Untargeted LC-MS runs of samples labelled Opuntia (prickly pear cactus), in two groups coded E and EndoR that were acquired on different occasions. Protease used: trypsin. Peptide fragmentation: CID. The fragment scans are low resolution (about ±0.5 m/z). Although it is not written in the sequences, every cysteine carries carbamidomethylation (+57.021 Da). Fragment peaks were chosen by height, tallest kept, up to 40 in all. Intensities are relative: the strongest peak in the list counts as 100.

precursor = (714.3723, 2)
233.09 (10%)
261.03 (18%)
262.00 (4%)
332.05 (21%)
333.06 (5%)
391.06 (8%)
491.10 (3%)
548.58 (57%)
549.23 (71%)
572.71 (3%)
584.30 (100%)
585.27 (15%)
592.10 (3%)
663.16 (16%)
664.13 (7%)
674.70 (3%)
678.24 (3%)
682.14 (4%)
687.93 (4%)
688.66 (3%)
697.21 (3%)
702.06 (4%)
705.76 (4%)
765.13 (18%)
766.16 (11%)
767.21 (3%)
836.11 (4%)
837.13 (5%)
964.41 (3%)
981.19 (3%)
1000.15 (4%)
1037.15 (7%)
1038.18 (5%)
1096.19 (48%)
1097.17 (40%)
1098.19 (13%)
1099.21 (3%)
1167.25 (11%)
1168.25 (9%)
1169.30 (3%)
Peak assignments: [(233.09, "a2"), (261.03, "b2"), (332.05, "b3"), (391.06, "y3"), (549.23, "y9^2"), (584.30, "y10^2"), (592.10, "b5"), (663.16, "b6"), (664.13, "b6 M+1"), (765.13, "y6"), (766.16, "y6 M+1"), (836.11, "y7"), (981.19, "y8-H2O"), (1037.15, "b9"), (1038.18, "b9 M+1"), (1096.19, "y9"), (1097.17, "y9 M+1"), (1167.25, "y10"), (1168.25, "y10 M+1")]
Putative IDs: {"LFAPYAPNYPFK": 0.90}
Modifications: none
Molecular formula: C73H98N14O16
Calculated mass: 1426.7285 Da
Precursor error: +1.1 ppm
Explained intensity: 73%
Cleavages seen: 5 of 11
Order not fixed by the main ion series: L1-F2, P4-Y5, P7-Y9, P10-K12